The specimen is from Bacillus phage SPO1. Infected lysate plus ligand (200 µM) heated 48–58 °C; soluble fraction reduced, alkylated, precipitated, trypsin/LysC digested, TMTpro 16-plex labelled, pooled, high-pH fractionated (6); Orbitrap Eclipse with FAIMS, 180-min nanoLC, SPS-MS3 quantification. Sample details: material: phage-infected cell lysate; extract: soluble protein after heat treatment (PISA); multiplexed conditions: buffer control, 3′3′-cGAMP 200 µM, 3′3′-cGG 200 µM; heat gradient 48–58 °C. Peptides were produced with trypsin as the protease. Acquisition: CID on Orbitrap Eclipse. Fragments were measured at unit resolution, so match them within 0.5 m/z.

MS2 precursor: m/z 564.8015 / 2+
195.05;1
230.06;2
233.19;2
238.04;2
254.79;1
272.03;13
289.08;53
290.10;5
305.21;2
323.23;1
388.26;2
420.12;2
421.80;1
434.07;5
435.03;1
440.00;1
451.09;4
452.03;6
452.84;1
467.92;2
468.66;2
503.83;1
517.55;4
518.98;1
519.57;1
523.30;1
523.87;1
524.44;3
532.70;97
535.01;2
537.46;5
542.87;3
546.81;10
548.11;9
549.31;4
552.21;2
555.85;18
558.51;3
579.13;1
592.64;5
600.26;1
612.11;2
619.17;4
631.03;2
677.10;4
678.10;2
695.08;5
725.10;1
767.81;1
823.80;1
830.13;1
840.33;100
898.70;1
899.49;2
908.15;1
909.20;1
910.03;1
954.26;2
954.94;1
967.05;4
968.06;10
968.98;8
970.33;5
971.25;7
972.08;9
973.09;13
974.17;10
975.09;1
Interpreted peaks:
y2: 289.08
b5: 840.33
b6: 954.26
y2-NH3: 272.03
parent-H2O++: 555.85
Assignment: [+304.2071]-YGSIDNR, medium, 80%
Precursor neutral mass: 1127.588 Da